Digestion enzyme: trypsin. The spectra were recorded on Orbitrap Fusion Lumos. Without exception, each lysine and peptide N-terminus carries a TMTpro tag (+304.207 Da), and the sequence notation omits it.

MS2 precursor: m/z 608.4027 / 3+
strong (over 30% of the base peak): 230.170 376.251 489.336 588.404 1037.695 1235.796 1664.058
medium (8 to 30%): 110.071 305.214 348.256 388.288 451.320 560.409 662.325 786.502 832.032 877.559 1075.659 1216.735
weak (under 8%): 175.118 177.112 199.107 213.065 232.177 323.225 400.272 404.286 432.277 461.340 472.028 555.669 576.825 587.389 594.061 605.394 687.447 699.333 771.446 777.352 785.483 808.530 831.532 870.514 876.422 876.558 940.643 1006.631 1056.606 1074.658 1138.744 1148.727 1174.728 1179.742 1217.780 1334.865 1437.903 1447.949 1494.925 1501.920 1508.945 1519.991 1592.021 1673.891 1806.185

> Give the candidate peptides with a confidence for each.
ALVPTPGKK
Posterior probability: 0.99

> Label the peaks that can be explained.
451.320,y1 +K
940.643,y3 +GK
1037.695,y4 +P
1138.744,y5 +T
1235.796,y6 +P
1334.865,y7 +V
1447.949,y8 +L
376.251,b1 +A
489.336,b2 +L
588.404,b3 +V
786.502,b5 +PT
1217.780,y6-H2O
348.256,a1
461.340,a2
560.409,a3
199.107,PT internal
785.483,PTPGK internal
305.214,tag ion

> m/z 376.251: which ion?
m/z 376.251 is labelled b1, which refers to the first residue (A), charge 1+.

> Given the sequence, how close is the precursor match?
Calc. m/z 608.4027, error 0.0 ppm.

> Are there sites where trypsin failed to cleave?
Missed sites: 1, after K8.

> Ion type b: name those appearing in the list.
b1, b2, b3 and b5.